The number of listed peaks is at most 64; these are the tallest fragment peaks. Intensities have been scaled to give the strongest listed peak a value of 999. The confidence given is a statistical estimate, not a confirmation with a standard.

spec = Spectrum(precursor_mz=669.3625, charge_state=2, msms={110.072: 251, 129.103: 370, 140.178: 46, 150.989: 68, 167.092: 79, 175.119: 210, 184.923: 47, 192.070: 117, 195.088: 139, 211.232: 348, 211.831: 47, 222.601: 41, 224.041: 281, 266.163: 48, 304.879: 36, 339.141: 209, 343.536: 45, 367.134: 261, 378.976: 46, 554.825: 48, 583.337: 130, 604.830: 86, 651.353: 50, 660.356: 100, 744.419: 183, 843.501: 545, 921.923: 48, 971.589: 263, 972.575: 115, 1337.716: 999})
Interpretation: GDGHKVEEVLVR
Conf.: almost certain
Mods: none
Intensity explained: 61%
Backbone bonds with an ion: 6 of 11
Organism: Bacillus subtilis
Precursor neutral mass: 1336.710 Da
Residues whose order the peaks leave open: G1-D2, E7-V11
Assignments:
immonium H 110.072
y1 175.119
a4 339.141
b4 367.134
y9^2+ 554.825
y10^2+ 583.337
p-H2O^2+ 660.356
y6 744.419
y7 843.501
y8 971.589
p 1337.716

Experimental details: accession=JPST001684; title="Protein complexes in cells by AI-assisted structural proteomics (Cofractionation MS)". The material is from Bacillus subtilis subsp. subtilis str. 168. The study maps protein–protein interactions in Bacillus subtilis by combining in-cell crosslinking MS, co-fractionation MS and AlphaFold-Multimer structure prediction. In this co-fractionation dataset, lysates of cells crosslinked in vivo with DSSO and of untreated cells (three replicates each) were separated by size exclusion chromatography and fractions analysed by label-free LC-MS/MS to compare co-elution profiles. The sample: strain: 168. Peptides were generated by digestion with trypsin. Measured on Q Exactive.